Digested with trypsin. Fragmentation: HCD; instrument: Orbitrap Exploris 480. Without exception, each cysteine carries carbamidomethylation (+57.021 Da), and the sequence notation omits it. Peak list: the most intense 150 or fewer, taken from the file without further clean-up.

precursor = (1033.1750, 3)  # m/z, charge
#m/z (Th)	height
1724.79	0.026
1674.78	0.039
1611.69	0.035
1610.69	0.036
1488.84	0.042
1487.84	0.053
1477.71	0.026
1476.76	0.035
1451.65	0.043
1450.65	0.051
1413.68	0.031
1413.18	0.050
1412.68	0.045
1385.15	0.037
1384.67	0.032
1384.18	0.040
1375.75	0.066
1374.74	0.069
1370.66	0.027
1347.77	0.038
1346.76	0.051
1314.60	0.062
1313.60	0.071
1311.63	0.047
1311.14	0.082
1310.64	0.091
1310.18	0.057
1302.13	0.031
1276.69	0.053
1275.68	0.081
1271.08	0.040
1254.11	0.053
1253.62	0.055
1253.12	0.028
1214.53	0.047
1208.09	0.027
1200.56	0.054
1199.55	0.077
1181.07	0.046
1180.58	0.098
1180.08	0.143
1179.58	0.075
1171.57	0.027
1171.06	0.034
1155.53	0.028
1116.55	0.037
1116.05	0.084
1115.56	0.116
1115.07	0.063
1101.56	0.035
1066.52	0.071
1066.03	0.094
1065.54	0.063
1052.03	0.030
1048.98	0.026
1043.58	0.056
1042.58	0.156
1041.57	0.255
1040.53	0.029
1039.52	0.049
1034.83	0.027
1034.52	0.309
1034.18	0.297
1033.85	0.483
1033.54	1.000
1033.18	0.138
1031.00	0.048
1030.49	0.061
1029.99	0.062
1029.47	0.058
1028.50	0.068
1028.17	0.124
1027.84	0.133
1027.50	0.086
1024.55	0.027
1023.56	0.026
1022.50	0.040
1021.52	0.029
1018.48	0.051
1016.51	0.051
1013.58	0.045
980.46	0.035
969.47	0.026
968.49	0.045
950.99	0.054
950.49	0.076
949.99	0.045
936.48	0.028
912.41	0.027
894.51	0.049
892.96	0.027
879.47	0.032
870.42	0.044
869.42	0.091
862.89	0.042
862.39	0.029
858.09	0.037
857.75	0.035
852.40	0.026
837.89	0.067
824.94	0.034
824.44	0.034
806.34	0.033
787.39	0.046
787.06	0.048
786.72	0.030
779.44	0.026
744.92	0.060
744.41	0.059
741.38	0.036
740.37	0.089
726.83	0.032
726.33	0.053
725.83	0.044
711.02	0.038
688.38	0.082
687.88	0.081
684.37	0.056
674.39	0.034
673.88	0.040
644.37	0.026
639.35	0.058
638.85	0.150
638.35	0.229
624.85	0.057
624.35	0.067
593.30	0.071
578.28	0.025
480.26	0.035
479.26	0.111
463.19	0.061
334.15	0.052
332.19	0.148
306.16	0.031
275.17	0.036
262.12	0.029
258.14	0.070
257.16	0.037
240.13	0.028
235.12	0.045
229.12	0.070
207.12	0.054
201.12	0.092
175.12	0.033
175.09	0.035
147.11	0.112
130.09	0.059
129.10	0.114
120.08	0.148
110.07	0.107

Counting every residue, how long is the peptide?
26 residues long.

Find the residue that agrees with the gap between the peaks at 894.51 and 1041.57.
The residue matching the gap of 147.06 is phenylalanine (F), residue mass 147.07.

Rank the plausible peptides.
EVLADRPLFPHVLCHNCAVEFNFGQK - 0.99

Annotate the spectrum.
147.11 y1, 275.17 y2, 332.19 y3, 479.26 y4, 240.13 y4(2+), 593.30 y5, 740.37 y6, 869.42 y7, 968.49 y8, 1039.52 y9, 1199.55 y10, 1313.60 y11, 1450.65 y12, 725.83 y12(2+), 1610.69 y13, 862.39 y14(2+), 980.46 y16(2+), 229.12 b2, 684.37 b6, 894.51 b8, 1041.57 b9, 1275.68 b11, 638.35 b11(2+), 1374.74 b12, 687.88 b12(2+), 1487.84 b13, 744.41 b13(2+), 824.44 b14(2+), 892.96 b15(2+), 949.99 b16(2+), 1115.07 b19(2+), 1179.58 b20(2+), 1253.12 b21(2+), 129.10 y1-H2O, 130.09 y1-NH3, 257.16 y2-H2O, 258.14 y2-NH3, 1023.56 b9-H2O, 1024.55 b9-NH3, 1171.06 b20-NH3(2+), 201.12 a2, 1013.58 a9, 1346.76 a12, 1027.50 parent-NH3(3+), 1033.18 parent(3+), 207.12 int. PH-CO, 235.12 int. PH, 262.12 int. FN, 110.07 imm(H), 120.08 imm(F), 480.26 y4 13C, 638.85 b11(2+) 13C, 639.35 b11(2+) 13C2, 688.38 b12(2+) 13C, 726.33 y12(2+) 13C, 726.83 y12(2+) 13C2, 741.38 y6 13C, 744.92 b13(2+) 13C, 824.94 b14(2+) 13C, 862.89 y14(2+) 13C, 870.42 y7 13C, 950.49 b16(2+) 13C, 950.99 b16(2+) 13C2, 1027.84 parent-NH3(3+) 13C, 1028.17 parent-NH3(3+) 13C2, 1028.50 parent-NH3(3+) 13C3, 1040.53 y9 13C, 1042.58 b9 13C, 1043.58 b9 13C2, 1171.57 b20-NH3(2+) 13C, 1180.08 b20(2+) 13C, 1180.58 b20(2+) 13C2, 1200.56 y10 13C, 1253.62 b21(2+) 13C, 1254.11 b21(2+) 13C2, 1276.69 b11 13C, 1314.60 y11 13C, 1347.77 a12 13C, 1375.75 b12 13C, 1451.65 y12 13C, 1488.84 b13 13C, 1611.69 y13 13C

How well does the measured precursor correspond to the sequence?
With a calculated m/z of 1033.1760, the error comes to -1.0 ppm.

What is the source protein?
Heterogeneous nuclear ribonucleoprotein U (Hnrnpu, Q8VEK3), residues 413 to 438.